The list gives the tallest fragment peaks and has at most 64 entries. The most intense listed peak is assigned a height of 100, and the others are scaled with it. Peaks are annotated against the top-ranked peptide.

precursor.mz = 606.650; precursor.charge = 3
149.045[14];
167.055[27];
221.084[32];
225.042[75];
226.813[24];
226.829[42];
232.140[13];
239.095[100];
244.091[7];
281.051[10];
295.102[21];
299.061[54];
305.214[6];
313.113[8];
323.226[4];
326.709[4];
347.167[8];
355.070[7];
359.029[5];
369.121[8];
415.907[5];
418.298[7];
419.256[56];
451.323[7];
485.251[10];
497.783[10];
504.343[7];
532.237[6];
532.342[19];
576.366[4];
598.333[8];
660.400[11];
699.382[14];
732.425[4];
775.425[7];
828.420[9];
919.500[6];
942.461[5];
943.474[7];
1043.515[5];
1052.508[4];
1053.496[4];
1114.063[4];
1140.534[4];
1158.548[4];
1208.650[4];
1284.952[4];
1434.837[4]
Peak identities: 485.251 is y3 +FYR, 598.333 is y4 +L, 699.382 is y5 +T, 828.420 is y6 +E, 942.461 is y7 +N, 1043.515 is y8 +T, 1158.548 is y9 +D, 419.256 is b1 +[TMTpro]-N, 532.342 is b2 +I, 660.400 is b3 +Q, 775.425 is b4 +D, 1140.534 is y9-H2O, 504.343 is a2, 305.214 is cleaved tag
Plausible peptides:
#1 [TMTpro]-NIQDTNETLFYR (confidence 99%)
Monoisotopic mass: 1816.9280 Da
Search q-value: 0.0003
Measured neutral mass: 1816.928 Da

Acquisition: Cleaved with trypsin. Acquisition instrument: Orbitrap Fusion Lumos.